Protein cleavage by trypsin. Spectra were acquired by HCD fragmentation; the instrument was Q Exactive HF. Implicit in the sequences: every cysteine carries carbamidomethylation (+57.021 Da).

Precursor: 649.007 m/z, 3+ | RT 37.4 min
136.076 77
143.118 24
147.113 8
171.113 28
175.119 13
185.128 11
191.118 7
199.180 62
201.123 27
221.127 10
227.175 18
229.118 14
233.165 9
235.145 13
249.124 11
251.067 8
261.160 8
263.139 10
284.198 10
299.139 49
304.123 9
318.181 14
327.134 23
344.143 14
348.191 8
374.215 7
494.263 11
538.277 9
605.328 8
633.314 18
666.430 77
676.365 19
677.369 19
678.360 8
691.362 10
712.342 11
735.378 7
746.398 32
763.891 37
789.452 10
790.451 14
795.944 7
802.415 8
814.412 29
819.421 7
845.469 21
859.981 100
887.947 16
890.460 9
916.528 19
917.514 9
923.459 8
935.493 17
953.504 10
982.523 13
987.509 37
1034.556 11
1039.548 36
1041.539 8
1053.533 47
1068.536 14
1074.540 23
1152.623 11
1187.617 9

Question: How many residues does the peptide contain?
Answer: The peptide is 19 residues long.

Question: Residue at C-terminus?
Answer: Arginine, symbol R.

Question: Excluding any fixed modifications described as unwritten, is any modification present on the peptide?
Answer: Nope.

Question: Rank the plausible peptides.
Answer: VAFTGSTEIGHVIMQAAGR (0.99)

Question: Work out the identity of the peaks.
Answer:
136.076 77 unknown
143.118 24 a2
147.113 8 unknown
171.113 28 b2
175.119 13 y1
185.128 11 unknown
191.118 7 unknown
199.180 62 unknown
201.123 27 unknown
221.127 10 unknown
227.175 18 unknown
229.118 14 unknown
233.165 9 unknown
235.145 13 unknown
249.124 11 unknown
251.067 8 unknown
261.160 8 unknown
263.139 10 unknown
284.198 10 unknown
299.139 49 unknown
304.123 9 unknown
318.181 14 b3
327.134 23 unknown
344.143 14 unknown
348.191 8 unknown
374.215 7 y4
494.263 11 unknown
538.277 9 unknown
605.328 8 unknown
633.314 18 y6
666.430 77 unknown
676.365 19 unknown
677.369 19 unknown
678.360 8 unknown
691.362 10 unknown
712.342 11 unknown
735.378 7 y14^2
746.398 32 y7
763.891 37 y15^2
789.452 10 unknown
790.451 14 unknown
795.944 7 unknown
802.415 8 unknown
814.412 29 y16^2
819.421 7 unknown
845.469 21 y8
859.981 100 unknown
887.947 16 y17^2
890.460 9 unknown
916.528 19 unknown
917.514 9 unknown
923.459 8 y18^2
935.493 17 unknown
953.504 10 unknown
982.523 13 y9
987.509 37 unknown
1034.556 11 unknown
1039.548 36 y10
1041.539 8 unknown
1053.533 47 unknown
1068.536 14 unknown
1074.540 23 unknown
1152.623 11 y11
1187.617 9 unknown

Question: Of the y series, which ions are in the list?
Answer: y1, y4, y6, y7, y8, y9, y10, y11, y14, y15, y16, y17 and y18.

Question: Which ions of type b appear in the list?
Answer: b2 and b3.

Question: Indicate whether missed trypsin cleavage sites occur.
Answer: Zero missed sites.